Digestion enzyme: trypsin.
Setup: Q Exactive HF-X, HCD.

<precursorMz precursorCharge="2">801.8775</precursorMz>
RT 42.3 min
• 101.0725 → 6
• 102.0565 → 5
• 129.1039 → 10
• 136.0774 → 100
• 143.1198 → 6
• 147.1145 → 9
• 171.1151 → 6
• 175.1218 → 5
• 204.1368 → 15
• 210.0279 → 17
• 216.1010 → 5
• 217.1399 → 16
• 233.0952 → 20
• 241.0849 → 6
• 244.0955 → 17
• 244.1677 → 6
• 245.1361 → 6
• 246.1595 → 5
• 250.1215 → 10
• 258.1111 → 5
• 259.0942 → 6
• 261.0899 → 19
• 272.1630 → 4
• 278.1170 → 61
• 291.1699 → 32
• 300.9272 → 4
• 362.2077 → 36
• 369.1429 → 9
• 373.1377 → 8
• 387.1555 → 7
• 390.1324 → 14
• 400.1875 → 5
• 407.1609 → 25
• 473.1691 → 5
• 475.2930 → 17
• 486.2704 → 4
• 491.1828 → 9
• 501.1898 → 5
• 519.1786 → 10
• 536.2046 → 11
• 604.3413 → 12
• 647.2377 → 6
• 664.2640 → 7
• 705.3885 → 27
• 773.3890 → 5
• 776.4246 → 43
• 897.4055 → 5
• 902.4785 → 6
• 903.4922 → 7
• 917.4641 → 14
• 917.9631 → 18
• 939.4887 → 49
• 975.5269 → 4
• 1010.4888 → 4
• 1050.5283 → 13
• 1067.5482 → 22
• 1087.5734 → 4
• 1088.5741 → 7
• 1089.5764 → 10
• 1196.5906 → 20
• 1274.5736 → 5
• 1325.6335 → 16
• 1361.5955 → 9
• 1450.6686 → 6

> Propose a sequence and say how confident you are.
1. YNEEQYATEIASGK (confident)

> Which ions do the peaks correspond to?
147.1145 is y1, 204.1368 is y2, 291.1699 is y3, 362.2077 is y4, 475.2930 is y5, 604.3413 is y6, 705.3885 is y7, 776.4246 is y8, 939.4887 is y9, 1067.5482 is y10, 1196.5906 is y11, 1325.6335 is y12, 278.1170 is b2, 407.1609 is b3, 536.2046 is b4, 664.2640 is b5, 129.1039 is y1-H2O, 1050.5283 is y10-NH3, 261.0899 is b2-NH3, 390.1324 is b3-NH3, 519.1786 is b4-NH3, 647.2377 is b5-NH3, 250.1215 is a2, 216.1010 is ASG internal, 241.0849 is EE-H2O internal, 244.0955 is NE internal, 258.1111 is EQ internal, 259.0942 is EE internal, 272.1630 is IAS internal, 369.1429 is EEQ-H2O internal, 373.1377 is NEE internal, 387.1555 is EEQ internal, 101.0725 is Imm-Q, 102.0565 is Imm-E, 136.0774 is Imm-Y

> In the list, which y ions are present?
y1, y2, y3, y4, y5, y6, y7, y8, y9, y10, y11 and y12.